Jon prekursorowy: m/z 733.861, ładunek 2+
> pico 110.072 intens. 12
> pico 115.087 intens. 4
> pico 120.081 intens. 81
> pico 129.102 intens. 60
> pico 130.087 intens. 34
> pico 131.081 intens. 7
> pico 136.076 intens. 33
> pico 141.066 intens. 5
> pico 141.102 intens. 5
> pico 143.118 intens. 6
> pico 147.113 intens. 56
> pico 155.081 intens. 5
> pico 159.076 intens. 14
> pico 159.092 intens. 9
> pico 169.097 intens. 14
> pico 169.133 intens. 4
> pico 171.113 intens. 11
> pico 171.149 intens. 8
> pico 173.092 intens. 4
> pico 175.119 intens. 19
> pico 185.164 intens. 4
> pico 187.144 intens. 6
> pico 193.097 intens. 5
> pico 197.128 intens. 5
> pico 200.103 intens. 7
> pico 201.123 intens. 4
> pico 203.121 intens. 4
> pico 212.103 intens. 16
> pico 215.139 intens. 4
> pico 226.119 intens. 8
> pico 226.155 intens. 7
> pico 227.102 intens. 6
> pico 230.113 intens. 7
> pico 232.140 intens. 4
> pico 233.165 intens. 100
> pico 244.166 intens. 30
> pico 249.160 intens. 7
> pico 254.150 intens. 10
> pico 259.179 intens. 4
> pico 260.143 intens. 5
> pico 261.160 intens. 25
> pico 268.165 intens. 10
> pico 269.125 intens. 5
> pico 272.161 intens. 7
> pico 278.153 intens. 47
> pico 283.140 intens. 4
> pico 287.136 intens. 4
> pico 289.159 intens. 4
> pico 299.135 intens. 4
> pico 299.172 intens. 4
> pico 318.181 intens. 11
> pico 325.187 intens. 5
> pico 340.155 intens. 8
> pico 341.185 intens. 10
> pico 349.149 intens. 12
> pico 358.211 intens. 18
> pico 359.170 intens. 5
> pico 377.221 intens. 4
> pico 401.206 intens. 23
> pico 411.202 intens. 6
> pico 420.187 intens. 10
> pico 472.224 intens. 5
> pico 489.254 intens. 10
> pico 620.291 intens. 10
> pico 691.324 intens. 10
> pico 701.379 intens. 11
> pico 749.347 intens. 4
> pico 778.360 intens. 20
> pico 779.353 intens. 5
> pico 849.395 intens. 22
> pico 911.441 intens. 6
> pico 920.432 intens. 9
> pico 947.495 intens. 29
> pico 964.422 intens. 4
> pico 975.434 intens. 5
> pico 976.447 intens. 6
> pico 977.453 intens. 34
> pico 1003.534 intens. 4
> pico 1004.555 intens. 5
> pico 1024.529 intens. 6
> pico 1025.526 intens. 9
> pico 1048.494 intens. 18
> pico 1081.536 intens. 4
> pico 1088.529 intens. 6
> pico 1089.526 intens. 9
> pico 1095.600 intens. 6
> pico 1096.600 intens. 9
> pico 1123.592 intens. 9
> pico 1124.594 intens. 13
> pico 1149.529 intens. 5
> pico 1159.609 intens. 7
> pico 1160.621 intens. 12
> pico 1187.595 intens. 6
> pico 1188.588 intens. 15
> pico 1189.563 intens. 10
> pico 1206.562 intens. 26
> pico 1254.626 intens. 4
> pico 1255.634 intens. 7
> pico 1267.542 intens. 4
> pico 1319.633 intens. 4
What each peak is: 147.113: y1+, 244.166: y2+, 358.211: y3+, 489.254: y4+, 620.291: y5+, 691.324: y6+, 778.360: y7+, 849.395: y8+, 920.432: y9+, 977.453: y10+, 1048.494: y11+, 1149.529: y12+, 1206.562: y13+, 1319.633: y14+, 261.160: b2+, 318.181: b3+, 129.102: y1-H2O+, 130.087: y1-NH3+, 226.155: y2-H2O+, 341.185: y3-NH3+, 472.224: y4-NH3+, 233.165: a2+, 131.081: int GT-CO, 141.066: int GT-H2O, 143.118: int IG-CO, 155.081: int TA-H2O, 159.076: int GT, 171.113: int IG, 173.092: int TA, 200.103: int AGA, 212.103: int NP, 230.113: int GTA, 254.150: int IGT-H2O, 272.161: int IGT, 287.136: int GTAG, 120.081: F immonium
Putative peptide: FIGTAGAASAMMNPK
ID confidence: 0.99
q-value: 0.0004
Measured neutral mass: 1465.707 Da
Residues the ladder does not order: none

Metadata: Peptides were produced with trypsin as the protease. Which instrument? Q Exactive.